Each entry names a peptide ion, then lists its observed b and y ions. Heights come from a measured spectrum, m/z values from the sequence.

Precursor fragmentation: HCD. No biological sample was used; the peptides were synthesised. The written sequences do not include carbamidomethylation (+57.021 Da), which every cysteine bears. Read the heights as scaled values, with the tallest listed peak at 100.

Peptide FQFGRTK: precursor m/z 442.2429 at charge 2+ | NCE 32
147.113 2 y1
248.160 1 y2
276.134 21 b2
304.679 1 y5++
368.709 3 y6++
404.262 1 y3
423.203 1 b3
461.283 20 y4
608.352 100 y5
636.325 1 b5
736.410 15 y6

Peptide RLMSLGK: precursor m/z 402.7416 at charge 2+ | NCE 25
147.113 44 y1
204.134 61 y2
270.192 1 b2
301.178 1 b5++
317.218 8 y3
401.233 9 b3
404.250 5 y4
488.265 40 b4
535.291 4 y5
601.349 74 b5
648.375 3 y6
658.370 100 b6

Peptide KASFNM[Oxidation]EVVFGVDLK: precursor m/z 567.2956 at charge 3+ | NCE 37
147.113 60 y1
200.139 17 b2
260.197 74 y2
274.645 15 b5++
348.163 50 b6++
375.224 37 y3
412.684 14 b7++
434.240 14 b4
474.292 15 y4
548.283 41 b5
678.382 100 y6
695.318 40 b6
777.451 81 y7
824.361 64 b7
876.519 15 y8
923.429 32 b8
1022.498 7 b9

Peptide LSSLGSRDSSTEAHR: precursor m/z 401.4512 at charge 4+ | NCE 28
156.593 1 y2++
175.119 5 y1
192.111 2 y3++
201.123 8 b2
256.632 1 y4++
288.155 1 b3
307.156 2 y5++
312.178 4 y2
350.672 1 y6++
383.215 11 y3
394.188 1 y7++
401.522 3 y11+++
439.216 6 y12+++
452.230 1 b9++
468.227 4 y13+++
497.238 4 y14+++
512.258 8 y4
529.752 1 y9++
573.268 6 y10++
601.779 100 y11++
613.305 5 y5
658.321 39 y12++
700.337 2 y6
701.837 8 y13++
787.369 1 y7
902.396 1 y8
1091.533 1 b11

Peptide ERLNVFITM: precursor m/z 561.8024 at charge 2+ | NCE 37
150.058 50 y1
251.106 64 y2
257.143 1 b4++
286.151 3 b2
306.677 2 b5++
364.190 1 y3
399.235 1 b3
487.277 2 b8++
513.278 18 b4
612.346 68 b5
759.415 100 b6
837.454 1 y7
872.499 37 b7
973.547 8 b8